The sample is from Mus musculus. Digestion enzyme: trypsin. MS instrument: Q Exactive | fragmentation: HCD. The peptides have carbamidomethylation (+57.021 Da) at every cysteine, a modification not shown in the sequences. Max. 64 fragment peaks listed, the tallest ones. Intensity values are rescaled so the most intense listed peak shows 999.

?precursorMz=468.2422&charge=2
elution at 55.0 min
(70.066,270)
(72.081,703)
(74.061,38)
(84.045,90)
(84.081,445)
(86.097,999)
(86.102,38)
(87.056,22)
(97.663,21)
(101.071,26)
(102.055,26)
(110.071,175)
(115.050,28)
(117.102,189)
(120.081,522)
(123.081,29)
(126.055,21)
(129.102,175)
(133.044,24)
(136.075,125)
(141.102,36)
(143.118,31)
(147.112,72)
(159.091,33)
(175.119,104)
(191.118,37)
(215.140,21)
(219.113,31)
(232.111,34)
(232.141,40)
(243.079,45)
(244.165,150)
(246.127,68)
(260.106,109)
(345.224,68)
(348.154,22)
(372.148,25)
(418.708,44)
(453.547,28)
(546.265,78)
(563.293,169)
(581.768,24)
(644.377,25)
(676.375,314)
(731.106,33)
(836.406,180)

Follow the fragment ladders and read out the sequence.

The 2+ precursor at m/z 468.2422 corresponds to a neutral mass of 934.470 Da.

For the y series, read from the C-terminus and start from water plus a proton (19.018):
y1 175.119: +156.101 = R
y2 232.141: +57.022 = G
y3 345.224: +113.083 = L/I
y 563.293: +218.069 = a mass that would fit A + M(+15.99), or M + S
y 676.375: +113.082 = L/I
y 836.406: +160.031 = C(+57.02)
End of the y ladder to MH+: 99.07 = V

These steps get as far as VCL[218.069 Da]LGR, leaving the gaps open. L = Leu or Ile.

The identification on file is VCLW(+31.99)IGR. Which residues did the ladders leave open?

218.069 Da is W(+31.99), whose residues add up to 218.069.
Peptide mass: 934.469 Da (calculated).

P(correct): 90%
Fragment assignments:
m/z 175.119: y1
m/z 232.141: y2
m/z 345.224: y3
m/z 563.293: y4
m/z 676.375: y5
m/z 836.406: y6
m/z 418.708: y6++
m/z 260.106: b2
m/z 546.265: y4-NH3
m/z 232.111: a2
m/z 72.081: imm(V)
m/z 86.097: imm(L/I)
m/z 133.044: imm(C(cam))
m/z 159.091: imm(W)